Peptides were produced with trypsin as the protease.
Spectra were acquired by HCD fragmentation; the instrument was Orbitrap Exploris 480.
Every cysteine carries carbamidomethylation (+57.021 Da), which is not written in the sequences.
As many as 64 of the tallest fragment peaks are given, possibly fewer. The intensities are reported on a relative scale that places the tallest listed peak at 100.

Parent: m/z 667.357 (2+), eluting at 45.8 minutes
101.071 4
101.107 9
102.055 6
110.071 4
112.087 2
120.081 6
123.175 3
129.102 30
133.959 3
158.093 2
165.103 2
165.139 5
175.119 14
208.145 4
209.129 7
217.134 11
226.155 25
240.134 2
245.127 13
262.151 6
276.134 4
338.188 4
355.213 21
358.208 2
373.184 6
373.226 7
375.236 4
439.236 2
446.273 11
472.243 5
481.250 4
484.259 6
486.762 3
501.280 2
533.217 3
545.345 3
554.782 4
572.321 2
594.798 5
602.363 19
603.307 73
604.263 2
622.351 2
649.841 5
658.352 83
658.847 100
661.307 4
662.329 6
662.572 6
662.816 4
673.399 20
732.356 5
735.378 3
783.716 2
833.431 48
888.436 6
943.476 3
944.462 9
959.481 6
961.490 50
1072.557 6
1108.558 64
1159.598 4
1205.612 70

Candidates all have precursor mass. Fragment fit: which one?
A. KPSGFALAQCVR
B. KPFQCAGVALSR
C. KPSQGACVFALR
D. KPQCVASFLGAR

Pick B, KPFQCAGVALSR.

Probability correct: 0.99
Ion assignments:
- y1, 175.12
- y2, 262.15
- y3, 375.24
- y4, 446.27
- y5, 545.35
- y6, 602.36
- y7, 673.40
- y8, 833.43
- y9, 961.49
- y9++, 481.25
- y10, 1108.56
- y10++, 554.78
- y11, 1205.61
- y11++, 603.31
- b2, 226.16
- b3, 373.23
- b4, 501.28
- b5, 661.31
- b6, 732.36
- b8, 888.44
- b9, 959.48
- b10, 1072.56
- b11, 1159.60
- y1-NH3, 158.09
- y2-NH3, 245.13
- y3-NH3, 358.21
- y9-H2O, 943.48
- y9-NH3, 944.46
- y9-H2O++, 472.24
- y11-NH3++, 594.80
- b2-H2O, 208.15
- b2-NH3, 209.13
- b3-H2O, 355.21
- b4-NH3, 484.26
- a1, 101.11
- p-H2O++, 658.35
- p-NH3++, 658.85
- int FQ, 276.13
- int PFQC, 533.22
- immonium Q, 101.07
- immonium R-NH3, 112.09
- immonium F, 120.08